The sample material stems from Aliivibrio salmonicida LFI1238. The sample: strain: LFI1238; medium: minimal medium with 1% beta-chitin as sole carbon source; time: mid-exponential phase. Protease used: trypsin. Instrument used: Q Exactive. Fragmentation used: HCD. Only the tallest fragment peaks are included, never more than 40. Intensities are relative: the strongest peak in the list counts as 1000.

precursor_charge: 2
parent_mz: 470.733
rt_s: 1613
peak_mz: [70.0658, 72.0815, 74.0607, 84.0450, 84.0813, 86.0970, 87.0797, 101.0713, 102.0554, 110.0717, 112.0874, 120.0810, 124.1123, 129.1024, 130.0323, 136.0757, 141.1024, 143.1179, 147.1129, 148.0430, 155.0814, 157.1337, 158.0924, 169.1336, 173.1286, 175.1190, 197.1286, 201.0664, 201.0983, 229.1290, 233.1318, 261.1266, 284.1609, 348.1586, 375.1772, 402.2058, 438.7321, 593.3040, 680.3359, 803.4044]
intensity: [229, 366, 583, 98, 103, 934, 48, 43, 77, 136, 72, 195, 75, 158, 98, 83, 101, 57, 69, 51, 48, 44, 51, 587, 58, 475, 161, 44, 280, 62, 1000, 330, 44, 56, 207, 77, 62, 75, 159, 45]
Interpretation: M[Oxidation]LSSLW[Dioxidation]R (confidence 85%)
Modifications: oxidation on M1 and dioxidation on W6
Elemental formula: C40H65N11O13S
Monoisotopic mass: 939.4484 Da
Backbone bonds with an ion: 3 of 6
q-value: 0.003
Protein: Bisucaberin biosynthesis protein C (bibC, B6EP94)
Observed mass: 939.451 Da
Stretches of unproven order: M1-L2, S4-W6
Matched peaks: L/I immonium = 86.0970, R-NH3 immonium = 112.0874, y_1-NH3 = 158.0924, y_1 = 175.1190, b_2-CH4SO = 197.1286, a_2 = 233.1318, b_2 = 261.1266, b_3-CH4SO = 284.1609, b_3 = 348.1586, y_2-H2O = 375.1772, precursor-CH4SO 2+ = 438.7321, y_4 = 593.3040, y_5 = 680.3359